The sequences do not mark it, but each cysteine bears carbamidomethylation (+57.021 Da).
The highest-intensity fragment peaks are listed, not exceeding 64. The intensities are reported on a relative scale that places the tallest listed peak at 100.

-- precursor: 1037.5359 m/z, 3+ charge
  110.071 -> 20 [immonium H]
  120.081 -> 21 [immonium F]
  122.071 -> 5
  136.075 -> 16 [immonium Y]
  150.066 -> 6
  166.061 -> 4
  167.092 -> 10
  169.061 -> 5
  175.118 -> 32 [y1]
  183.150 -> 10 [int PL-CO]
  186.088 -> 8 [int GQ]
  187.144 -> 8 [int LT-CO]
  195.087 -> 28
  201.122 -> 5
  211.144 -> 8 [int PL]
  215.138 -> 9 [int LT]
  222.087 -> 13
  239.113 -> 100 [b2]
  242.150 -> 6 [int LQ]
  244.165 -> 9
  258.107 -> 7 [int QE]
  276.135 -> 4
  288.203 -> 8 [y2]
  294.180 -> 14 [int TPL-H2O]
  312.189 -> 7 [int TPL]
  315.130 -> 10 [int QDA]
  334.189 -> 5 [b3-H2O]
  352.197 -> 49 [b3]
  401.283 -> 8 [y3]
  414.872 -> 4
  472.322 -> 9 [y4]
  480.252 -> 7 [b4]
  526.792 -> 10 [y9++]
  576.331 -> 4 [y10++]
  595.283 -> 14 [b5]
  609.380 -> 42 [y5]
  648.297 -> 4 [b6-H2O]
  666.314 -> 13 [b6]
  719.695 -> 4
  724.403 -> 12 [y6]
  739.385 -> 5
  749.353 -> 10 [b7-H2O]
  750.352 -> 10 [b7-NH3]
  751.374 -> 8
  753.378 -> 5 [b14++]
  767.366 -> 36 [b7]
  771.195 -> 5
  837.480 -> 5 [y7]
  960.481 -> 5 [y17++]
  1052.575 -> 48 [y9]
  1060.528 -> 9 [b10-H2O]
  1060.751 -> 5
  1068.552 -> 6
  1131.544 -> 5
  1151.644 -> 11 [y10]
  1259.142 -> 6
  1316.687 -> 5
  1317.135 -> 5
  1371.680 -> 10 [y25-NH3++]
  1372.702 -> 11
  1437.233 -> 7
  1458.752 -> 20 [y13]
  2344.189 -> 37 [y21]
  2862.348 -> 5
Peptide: THLQDATPLTLGQEFSGYVSQLDHALIR 99%
Chemical formula: C138H216N38O44
Calculated monoisotopic mass: 3109.5833 Da
Matched intensity: 80%
Bonds covered: 18 of 27
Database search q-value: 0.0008

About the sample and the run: Proteolytic enzyme: trypsin. Instrument used: Q Exactive. Fragment m/z values are singly charged equivalents where a charge could be assigned, and as recorded otherwise.